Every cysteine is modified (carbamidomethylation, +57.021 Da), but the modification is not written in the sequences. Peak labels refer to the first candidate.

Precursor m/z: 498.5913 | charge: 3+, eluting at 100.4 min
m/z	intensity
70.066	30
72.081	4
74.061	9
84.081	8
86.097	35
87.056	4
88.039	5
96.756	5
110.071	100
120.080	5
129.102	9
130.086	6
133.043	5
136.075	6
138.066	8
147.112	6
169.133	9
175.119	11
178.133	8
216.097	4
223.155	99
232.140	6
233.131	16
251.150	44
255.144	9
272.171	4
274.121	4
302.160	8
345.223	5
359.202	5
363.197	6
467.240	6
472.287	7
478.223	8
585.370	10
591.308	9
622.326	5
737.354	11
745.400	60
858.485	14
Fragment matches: 175.119: y1, 363.197: y3, 478.223: y4, 591.308: y5, 70.066: immonium P, 74.061: immonium T, 84.081: immonium K-NH3, 86.097: immonium L/I, 88.039: immonium D, 136.075: immonium Y
Rank 1: KYDSAAGPIIDSTR (prob. 90%)
Molecular formula: C64H104N18O23; Calculated monoisotopic mass: 1492.7522 Da; Error: -0.1 ppm; Matched intensity: 21%; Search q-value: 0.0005; Precursor neutral mass: 1492.752 Da

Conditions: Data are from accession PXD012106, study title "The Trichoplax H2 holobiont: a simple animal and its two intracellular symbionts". Sample: Trichoplax sp. H2. The sample: material: whole animals. The digest was prepared with trypsin. Spectra were acquired by HCD fragmentation; the instrument was Q Exactive.